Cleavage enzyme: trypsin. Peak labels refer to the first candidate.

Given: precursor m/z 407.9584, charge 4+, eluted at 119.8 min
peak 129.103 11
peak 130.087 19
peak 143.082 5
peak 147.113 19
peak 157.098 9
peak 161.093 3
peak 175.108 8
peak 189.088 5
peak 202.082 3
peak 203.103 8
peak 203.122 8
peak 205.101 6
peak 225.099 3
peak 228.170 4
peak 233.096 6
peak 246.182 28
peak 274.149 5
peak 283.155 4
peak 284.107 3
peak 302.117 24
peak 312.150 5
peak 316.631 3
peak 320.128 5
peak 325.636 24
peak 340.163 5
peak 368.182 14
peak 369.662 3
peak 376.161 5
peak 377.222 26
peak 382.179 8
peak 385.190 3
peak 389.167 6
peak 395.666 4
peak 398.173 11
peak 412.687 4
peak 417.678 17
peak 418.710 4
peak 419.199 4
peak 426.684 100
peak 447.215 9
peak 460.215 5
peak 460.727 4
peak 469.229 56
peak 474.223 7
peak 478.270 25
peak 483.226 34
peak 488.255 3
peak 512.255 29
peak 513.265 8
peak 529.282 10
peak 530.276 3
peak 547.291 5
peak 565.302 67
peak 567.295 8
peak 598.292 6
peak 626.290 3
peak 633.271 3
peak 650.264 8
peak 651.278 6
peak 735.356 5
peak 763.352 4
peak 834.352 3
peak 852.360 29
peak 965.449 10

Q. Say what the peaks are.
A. 129.103 (y1-H2O+); 130.087 (y1-NH3+); 147.113 (y1+); 161.093 (int. ST-CO); 175.108 (a2+); 189.088 (int. ST); 202.082 (int. SGG); 203.103 (b2+); 205.101 (int. TM-CO); 225.099 (int. HS); 228.170 (y2-H2O+); 233.096 (int. TM); 246.182 (y2+); 274.149 (y5-H2O++); 283.155 (y5++); 302.117 (int. STM-H2O); 320.128 (int. STM); 340.163 (b3+); 369.662 (b7++); 377.222 (y3+); 389.167 (b8-H2O++); 398.173 (b8++); 417.678 (b9-H2O++); 419.199 (int. VSTM); 426.684 (b9++); 474.223 (b10-H2O++); 478.270 (y4+); 483.226 (b10++); 547.291 (y5-H2O+); 565.302 (y5+); 633.271 (b6-H2O+); 834.352 (b9-H2O+); 852.360 (b9+); 965.449 (b10+)

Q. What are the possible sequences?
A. TTHSSHSGGLVSTMVK (prob. 0.99)

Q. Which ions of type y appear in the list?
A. y1, y2, y3, y4 and y5.

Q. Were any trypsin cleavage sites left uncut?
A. None were missed.